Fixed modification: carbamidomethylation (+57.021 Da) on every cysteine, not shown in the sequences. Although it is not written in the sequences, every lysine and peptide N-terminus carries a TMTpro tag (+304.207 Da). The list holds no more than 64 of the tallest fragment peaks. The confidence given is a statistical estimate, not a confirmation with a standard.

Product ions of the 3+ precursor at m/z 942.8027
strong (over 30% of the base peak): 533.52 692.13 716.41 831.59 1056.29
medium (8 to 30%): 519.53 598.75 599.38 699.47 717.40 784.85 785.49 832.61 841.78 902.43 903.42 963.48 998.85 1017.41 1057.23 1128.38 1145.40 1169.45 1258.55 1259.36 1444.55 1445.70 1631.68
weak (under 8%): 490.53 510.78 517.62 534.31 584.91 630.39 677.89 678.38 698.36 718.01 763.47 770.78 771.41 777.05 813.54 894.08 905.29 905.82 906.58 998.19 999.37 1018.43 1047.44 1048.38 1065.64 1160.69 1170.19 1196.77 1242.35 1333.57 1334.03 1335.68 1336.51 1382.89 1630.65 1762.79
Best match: VLLSNPHMWWLQDADPENNSR
Conf.: 0.99
Modifications: only the fixed ones
Molecular formula: C119[13C]7H189N33[15N]2O37S
Monoisotopic mass: 2825.3880 Da
Mass error: -0.6 ppm
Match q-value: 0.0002
Measured neutral mass: 2825.386 Da
Residues the ladder does not order: V1-L3, S4-H7, A14-D15, P16-E17, N18-R21
Fragment matches:
1056.29  b15^2+
716.41  y6
692.13  b9^2+
533.52  b7^2+
831.59  b5 or y7
841.78  b11^2+
963.48  b13^2+
1258.55  y11
784.85  b10^2+
998.85  b14^2+ or y16^2+
1145.40  y10
598.75  b8^2+
902.43  y8
1445.70  y12 isotope
1444.55  y12
1259.36  y11 isotope
1169.45  b17^2+
699.47  b4-H2O
903.42  y8 isotope
1128.38  y10-NH3
1017.41  y9
1630.65  y13
999.37  y9-H2O
905.82  b12^2+
630.39  b3
1065.64  b7
1382.89  b9
1018.43  y9 isotope
1196.77  b8

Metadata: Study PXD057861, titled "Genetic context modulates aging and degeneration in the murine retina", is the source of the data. Organism of origin: Mus musculus. Experimental condition: material: retina; mixed conditions: nine mouse strains at 4, 12 and 18 months, both sexes, plus pooled carrier channel. The peptides come from proteins digested with trypsin. MS/MS on Orbitrap Eclipse, fragmentation by CID. Fragment tolerance: 0.5 m/z.